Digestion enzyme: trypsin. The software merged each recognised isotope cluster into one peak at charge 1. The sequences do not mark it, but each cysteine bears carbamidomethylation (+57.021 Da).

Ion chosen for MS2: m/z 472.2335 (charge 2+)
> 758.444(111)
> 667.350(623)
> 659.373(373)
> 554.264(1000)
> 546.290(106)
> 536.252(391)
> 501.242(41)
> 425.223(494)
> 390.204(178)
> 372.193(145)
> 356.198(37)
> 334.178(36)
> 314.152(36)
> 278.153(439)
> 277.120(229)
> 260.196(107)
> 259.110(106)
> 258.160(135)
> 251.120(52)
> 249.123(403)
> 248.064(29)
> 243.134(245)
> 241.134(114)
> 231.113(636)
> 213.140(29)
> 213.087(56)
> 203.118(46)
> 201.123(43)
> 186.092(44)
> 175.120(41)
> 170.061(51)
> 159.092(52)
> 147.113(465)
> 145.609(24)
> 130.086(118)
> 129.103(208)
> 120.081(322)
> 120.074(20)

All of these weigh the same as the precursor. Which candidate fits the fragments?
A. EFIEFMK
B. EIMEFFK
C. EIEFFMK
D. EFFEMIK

A; EFIEFMK. How many b and y ions does each candidate match? 8 for A, 2 for B, 4 for C and 5 for D.

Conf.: 0.98
Ions assigned: 120.081 immonium F; 129.103 y1-H2O; 130.086 y1-NH3; 147.113 y1; 243.134 internal IE; 249.123 a2; 259.110 b2-H2O; 277.120 b2; 278.153 y2; 334.178 y5^2; 372.193 b3-H2O; 390.204 b3; 425.223 y3; 536.252 y4-H2O; 554.264 y4; 667.350 y5